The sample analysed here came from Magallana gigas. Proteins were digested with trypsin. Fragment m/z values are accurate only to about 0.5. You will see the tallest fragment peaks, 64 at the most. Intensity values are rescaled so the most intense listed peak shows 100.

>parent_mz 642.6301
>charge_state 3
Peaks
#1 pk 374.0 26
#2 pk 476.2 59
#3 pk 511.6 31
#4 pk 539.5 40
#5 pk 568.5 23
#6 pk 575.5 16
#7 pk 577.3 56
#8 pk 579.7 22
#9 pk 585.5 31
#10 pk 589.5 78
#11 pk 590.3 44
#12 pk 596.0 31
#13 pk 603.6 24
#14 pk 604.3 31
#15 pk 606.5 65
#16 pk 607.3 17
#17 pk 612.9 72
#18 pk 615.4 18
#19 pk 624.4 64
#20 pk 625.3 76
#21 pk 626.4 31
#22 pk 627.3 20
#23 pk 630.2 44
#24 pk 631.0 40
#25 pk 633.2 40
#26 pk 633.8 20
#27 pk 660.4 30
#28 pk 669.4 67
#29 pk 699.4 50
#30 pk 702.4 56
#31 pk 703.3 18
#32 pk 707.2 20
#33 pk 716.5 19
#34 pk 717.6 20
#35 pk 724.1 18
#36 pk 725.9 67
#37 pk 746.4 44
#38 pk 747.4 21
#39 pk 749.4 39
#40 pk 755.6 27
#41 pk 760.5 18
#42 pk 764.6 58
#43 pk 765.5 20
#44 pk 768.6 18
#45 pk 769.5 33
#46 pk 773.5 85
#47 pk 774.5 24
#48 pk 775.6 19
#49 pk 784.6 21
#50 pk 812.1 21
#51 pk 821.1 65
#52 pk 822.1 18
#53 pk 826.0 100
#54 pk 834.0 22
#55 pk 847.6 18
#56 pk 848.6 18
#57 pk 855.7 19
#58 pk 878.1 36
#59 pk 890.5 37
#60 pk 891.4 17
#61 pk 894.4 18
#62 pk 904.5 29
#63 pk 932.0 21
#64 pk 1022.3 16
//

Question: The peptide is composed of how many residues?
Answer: The peptide has 16 residues.

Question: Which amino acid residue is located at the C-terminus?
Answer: Lysine, K.

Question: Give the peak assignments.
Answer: 826.0 y14++ | 773.5 y7 | 589.5 y5 | 612.9 b10++ | 669.4 b11++ | 725.9 b12++ | 476.2 y4 | 577.3 b9++ | 702.4 y6 | 890.5 b15++ | 769.5 b13++ | 660.4 b11-H2O++ | 904.5 y8 | 774.5 y7 13C | 834.0 b14++ | 760.5 b13-H2O++ | 703.3 y6 13C | 1022.3 b8

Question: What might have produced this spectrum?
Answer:
- DC[+57.0215]TDRDQMMALLSELK, 0.99